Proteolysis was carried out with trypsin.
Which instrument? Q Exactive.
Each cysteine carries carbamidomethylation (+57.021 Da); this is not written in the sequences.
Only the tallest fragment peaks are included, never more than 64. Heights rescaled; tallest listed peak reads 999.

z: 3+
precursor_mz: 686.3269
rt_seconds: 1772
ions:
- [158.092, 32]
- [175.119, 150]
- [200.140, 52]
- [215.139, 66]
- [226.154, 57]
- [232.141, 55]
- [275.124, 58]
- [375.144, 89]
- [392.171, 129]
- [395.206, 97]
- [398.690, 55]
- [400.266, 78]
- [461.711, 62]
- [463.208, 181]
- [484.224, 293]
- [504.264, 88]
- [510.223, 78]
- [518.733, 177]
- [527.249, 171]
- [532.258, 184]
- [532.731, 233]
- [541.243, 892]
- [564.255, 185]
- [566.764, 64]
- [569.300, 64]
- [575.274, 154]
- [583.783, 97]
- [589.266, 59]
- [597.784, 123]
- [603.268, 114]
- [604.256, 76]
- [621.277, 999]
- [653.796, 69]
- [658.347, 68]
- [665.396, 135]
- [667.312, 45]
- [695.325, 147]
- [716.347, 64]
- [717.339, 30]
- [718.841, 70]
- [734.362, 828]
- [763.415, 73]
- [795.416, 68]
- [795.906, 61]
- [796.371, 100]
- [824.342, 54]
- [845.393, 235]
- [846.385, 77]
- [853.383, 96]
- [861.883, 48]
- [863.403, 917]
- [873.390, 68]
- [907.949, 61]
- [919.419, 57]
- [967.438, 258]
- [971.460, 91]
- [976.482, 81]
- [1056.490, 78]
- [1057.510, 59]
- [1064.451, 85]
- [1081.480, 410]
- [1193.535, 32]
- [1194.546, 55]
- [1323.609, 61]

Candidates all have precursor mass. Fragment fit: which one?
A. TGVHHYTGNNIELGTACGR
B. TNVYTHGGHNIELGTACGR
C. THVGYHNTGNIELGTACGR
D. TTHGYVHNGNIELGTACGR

A, peptide TGVHHYTGNNIELGTACGR. Count the b and y ions that match: 22 for A, 18 for B, 19 for C and 19 for D.

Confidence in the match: 99%
Fragment annotation: 621.277 [y6] | 863.403 [y8] | 541.243 [b10++] | 734.362 [y7] | 1081.480 [b10] | 484.224 [b9++] | 967.438 [b9] | 845.393 [y8-H2O] | 532.731 [b10-NH3++] | 564.255 [y5] | 532.258 [b5] | 463.208 [y4] | 175.119 [y1] | 695.325 [b6] | 392.171 [y3] | 597.784 [b11++] | 603.268 [y6-H2O] | 796.371 [b7] | 395.206 [b4] | 853.383 [b8] | 375.144 [y3-NH3] | 504.264 [a5] | 1064.451 [b10-NH3] | 976.482 [y9] | 846.385 [y8-NH3] | 604.256 [y6-NH3] | 718.841 [b13++] | 653.796 [b12-NH3++] | 716.347 [y7-H2O] | 1323.609 [b12] | 589.266 [b11-NH3++] | 275.124 [int HH] | 398.690 [b7++] | 232.141 [y2] | 158.092 [y1-NH3] | 717.339 [y7-NH3]